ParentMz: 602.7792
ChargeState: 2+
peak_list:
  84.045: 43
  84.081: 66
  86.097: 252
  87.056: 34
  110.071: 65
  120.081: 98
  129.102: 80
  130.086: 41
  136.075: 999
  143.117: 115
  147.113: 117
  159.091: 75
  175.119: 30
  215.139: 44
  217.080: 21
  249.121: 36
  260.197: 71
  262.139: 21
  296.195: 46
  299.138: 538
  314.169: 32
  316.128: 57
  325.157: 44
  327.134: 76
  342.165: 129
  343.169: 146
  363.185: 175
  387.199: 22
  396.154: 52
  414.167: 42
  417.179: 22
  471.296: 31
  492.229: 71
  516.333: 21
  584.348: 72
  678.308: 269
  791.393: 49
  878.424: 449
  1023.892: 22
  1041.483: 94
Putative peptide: YYSIWETDK
Match confidence: very high, 99%
Formula: C57H77N11O18
Bonds covered: 8 of 8
From protein: Lipoprotein (Fjoh_3635, A5FDR6)
Position in protein: 152-160
Protein's organism: Flavobacterium johnsoniae
Assignments: imm(Y) = 136.08, a2 = 299.14, y7 = 878.42, y5 = 678.31, imm(L/I) = 86.10, y3 = 363.19, y1 = 147.11, y8 = 1041.48, y1-18 = 129.10, b2 = 327.13, imm(W) = 159.09, y4 = 492.23, imm(K-17) = 84.08, int(WE) = 316.13, b3-18 = 396.15, y6 = 791.39, imm(E-18) = 84.05, b3 = 414.17, y1-17 = 130.09, int(SIW) = 387.20, int(WET) = 417.18, y2 = 262.14, int(TD) = 217.08

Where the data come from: Source species: Flavobacterium johnsoniae. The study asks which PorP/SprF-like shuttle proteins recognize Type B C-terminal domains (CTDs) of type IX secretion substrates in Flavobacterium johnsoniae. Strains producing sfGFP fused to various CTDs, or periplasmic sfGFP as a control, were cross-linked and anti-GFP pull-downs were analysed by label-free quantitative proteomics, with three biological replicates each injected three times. Sample conditions: strain: CJ1827 (streptomycin-resistant derivative of ATCC 17061); material: cell lysate; medium: Casitone Yeast Extract (CYE); extract: anti-GFP co-immunoprecipitation after DSSO cross-linking. Enzyme used for proteolysis: trypsin. Analysis was carried out on Q Exactive Plus. Fragment peaks have been charge-reduced to 1+ wherever their charge could be determined.